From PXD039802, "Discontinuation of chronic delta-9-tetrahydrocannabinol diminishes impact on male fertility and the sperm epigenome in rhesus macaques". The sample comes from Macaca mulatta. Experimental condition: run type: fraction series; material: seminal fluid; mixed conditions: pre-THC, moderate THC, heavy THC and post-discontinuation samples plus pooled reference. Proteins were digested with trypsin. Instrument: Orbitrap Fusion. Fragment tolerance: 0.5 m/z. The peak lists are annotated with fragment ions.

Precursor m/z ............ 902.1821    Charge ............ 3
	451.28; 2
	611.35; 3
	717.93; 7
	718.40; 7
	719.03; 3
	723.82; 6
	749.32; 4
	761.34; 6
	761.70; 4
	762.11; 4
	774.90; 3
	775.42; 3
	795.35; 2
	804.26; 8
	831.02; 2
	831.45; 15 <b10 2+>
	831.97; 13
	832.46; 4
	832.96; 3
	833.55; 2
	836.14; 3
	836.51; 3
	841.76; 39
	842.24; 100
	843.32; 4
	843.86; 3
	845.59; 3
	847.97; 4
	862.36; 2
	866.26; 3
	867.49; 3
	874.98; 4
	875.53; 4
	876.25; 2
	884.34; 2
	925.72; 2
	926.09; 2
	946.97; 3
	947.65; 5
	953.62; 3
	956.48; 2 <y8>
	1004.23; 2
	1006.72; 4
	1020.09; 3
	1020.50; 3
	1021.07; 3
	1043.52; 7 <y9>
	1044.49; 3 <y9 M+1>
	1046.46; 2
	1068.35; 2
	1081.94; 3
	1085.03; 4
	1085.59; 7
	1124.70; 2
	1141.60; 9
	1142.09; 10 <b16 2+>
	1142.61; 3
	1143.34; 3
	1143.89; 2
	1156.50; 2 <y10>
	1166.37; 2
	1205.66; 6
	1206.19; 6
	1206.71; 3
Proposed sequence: (tmtpro)-K(tmtpro)TAALQNVNISGSFELQLY (probable)
PTMs: a TMTpro tag on the N-terminus and a TMTpro tag on K1; Elemental formula: C110[13C]14H200N26[15N]4O36; Theoretical neutral mass: 2703.5093 Da; Cleavages seen: 4 of 18; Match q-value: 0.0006; Neutral mass: 2703.524 Da